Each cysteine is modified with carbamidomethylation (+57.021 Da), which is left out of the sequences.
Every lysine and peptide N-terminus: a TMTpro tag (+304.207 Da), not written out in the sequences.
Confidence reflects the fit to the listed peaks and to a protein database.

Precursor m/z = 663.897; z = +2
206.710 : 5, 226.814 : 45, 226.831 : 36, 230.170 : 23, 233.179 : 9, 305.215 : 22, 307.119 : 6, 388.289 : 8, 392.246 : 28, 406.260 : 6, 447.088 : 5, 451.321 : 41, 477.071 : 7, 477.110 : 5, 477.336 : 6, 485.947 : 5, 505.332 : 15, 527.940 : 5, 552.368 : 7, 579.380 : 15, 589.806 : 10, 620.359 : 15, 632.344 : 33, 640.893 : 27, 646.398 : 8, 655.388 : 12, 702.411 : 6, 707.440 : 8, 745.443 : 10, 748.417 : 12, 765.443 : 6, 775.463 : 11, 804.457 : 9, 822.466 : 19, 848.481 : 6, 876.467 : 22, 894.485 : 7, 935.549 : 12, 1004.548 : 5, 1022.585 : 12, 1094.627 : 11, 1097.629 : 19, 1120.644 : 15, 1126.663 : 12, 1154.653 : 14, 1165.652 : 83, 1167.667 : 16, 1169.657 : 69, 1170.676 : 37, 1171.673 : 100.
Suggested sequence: SLQDAGK (0.70) or SLDQAGK (0.10)
These differ by one swap of neighbours.
Matched peaks for the leading candidate: 305.215 intact tag, 392.246 b1, 451.321 y1, 477.336 a2, 505.332 b2, 579.380 y3, 655.388 p-NH3++, 748.417 b4, 804.457 y5-H2O, 822.466 y5, 935.549 y6

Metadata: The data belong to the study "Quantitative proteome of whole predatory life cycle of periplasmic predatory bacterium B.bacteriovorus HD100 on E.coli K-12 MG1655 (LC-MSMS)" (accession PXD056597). Organism: Bdellovibrio bacteriovorus HD100. Sample conditions: strain: HD100 and K-12 MG1655; material: cell pellet; genotype: wild type; medium: Ca/HEPES buffer. Protease for the digest: trypsin. Instrument of acquisition: Orbitrap Fusion Lumos.